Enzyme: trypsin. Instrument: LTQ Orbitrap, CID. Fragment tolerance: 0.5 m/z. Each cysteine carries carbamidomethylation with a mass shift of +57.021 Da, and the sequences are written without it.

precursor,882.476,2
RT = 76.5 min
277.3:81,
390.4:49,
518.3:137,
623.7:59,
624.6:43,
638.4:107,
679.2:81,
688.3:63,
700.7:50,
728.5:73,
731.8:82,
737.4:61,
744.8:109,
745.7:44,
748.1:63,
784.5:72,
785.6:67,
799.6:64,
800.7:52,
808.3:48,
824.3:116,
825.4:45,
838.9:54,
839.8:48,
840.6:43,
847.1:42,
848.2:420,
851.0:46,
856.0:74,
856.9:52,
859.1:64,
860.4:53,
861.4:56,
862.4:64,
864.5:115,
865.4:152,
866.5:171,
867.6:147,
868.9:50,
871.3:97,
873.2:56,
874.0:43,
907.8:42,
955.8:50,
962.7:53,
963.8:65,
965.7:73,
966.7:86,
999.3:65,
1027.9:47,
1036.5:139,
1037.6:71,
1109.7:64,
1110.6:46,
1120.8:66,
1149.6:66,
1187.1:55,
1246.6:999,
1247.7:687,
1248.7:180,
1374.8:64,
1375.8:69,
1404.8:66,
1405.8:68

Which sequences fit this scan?
YLLQPIAVEVFSGDGR (90%)

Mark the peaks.
- b2, 277.3
- b3, 390.4
- b4, 518.3
- y6, 638.4
- y13-H2O++, 679.2
- b6, 728.5
- y7, 737.4
- y14++, 744.8
- b7, 799.6
- y8, 866.5
- y10, 1036.5
- y10 13C, 1037.6
- b10-NH3, 1109.7
- b10-NH3 13C, 1110.6
- y11, 1149.6
- y12, 1246.6
- y12 13C, 1247.7
- y13, 1374.8
- y13 13C, 1375.8